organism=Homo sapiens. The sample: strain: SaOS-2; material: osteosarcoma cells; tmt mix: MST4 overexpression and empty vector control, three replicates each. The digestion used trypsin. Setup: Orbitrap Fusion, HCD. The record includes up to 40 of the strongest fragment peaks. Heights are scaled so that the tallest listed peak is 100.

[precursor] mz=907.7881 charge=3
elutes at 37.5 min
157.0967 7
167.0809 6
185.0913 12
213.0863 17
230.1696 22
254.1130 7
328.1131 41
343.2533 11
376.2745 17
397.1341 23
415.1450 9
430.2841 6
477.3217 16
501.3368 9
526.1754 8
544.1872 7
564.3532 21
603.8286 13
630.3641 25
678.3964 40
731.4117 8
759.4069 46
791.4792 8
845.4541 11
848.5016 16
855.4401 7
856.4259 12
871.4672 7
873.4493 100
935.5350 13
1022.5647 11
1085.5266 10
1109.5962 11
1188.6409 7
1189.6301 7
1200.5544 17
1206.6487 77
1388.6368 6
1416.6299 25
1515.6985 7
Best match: (tmt)-LSAEENPDDSEVPSSSGINSTK(tmt)
How sure: 0.99
Close rivals: -
Modified residues: a TMT 6/10/11-plex tag on the N-terminus and a TMT 6/10/11-plex tag on K22; Molecular formula: C107[13C]8H187N27[15N]2O46; Calculated monoisotopic mass: 2720.3394 Da; Protein match: General transcription factor 3C polypeptide 3 (GTF3C3, Q9Y5Q9); Position in protein: 42-63; Organism: Homo sapiens; Stretches of unproven order: A3-E4, P7-D8, S10-E11
Identified fragments:
int. PS-CO: 157.0967
int. PS-H2O: 167.0809
int. PS: 185.0913
int. PD: 213.0863
cleaved tag: 230.1696
int. PDD: 328.1131
b1: 343.2533
y1: 376.2745
int. PDDS: 415.1450
b2: 430.2841
y2: 477.3217
int. PDDSE: 544.1872
y3: 564.3532
y10²⁺: 603.8286
b4: 630.3641
y4: 678.3964
a5: 731.4117
b5: 759.4069
y5: 791.4792
a6: 845.4541
y6: 848.5016
b6-H2O: 855.4401
b6-NH3: 856.4259
b6: 873.4493
y7: 935.5350
y8: 1022.5647
b8: 1085.5266
y9: 1109.5962
y10-H2O: 1188.6409
y10-NH3: 1189.6301
b9: 1200.5544
y10: 1206.6487
a11: 1388.6368
b11: 1416.6299
b12: 1515.6985